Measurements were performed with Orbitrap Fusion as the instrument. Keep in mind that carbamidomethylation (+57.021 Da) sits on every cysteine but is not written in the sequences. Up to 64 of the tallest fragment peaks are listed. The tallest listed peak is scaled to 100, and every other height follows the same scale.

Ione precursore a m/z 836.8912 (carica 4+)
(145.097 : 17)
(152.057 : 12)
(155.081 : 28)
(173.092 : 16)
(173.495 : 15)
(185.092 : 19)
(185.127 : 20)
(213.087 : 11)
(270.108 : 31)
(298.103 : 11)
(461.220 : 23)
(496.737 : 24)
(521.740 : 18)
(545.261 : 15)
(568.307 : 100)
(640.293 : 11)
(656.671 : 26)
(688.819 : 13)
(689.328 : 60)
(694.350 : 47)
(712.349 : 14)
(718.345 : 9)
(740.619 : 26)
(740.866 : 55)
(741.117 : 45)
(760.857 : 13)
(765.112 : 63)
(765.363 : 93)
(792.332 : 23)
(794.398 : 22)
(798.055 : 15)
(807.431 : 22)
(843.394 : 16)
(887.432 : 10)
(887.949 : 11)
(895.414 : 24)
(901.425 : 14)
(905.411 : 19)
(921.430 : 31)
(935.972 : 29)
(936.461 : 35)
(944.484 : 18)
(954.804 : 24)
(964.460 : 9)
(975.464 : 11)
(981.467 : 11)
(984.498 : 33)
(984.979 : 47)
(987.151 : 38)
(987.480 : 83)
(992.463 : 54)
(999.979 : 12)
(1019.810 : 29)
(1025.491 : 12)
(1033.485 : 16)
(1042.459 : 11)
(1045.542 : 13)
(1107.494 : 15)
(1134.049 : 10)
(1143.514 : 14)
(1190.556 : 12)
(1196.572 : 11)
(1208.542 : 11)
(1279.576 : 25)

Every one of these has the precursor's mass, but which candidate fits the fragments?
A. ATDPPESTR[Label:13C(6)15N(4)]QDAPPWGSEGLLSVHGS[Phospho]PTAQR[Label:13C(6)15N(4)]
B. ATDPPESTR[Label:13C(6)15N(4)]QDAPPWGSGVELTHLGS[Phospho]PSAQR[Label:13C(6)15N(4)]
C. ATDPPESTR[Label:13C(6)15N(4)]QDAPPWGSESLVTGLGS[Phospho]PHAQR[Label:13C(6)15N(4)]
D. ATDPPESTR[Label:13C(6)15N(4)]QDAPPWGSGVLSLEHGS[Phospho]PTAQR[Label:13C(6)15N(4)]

ATDPPESTR[Label:13C(6)15N(4)]QDAPPWGSGVELTHLGS[Phospho]PSAQR[Label:13C(6)15N(4)] (B). Matched b and y ion counts: 16 for A, 19 for B, 14 for C and 14 for D.

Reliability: 98%
Identified fragments:
mz,ion
145.10,a2
155.08,b2-18
173.09,b2
185.09,internal PS
185.13,y1
213.09,internal DP
270.11,b3-18
521.74,y9(2+)
568.31,y5
640.29,b12(2+)
688.82,b13(2+)
689.33,y19(3+)
694.35,y7-98
765.11,y28(4+)
765.36,y28(4+) isotope
792.33,y7
794.40,y16-98(2+)
807.43,y8-98
843.39,y16(2+)
905.41,y8
935.97,y18-98(2+)
936.46,y18-98(2+) isotope
944.48,y9-98
984.50,y19-98(2+)
984.98,y18(2+)
987.48,y27(3+)
1019.81,y28(3+)
1033.49,y19(2+)
1042.46,y9
1045.54,y10-98
1143.51,y10
1190.56,y22(2+)
1208.54,b11
1279.58,b12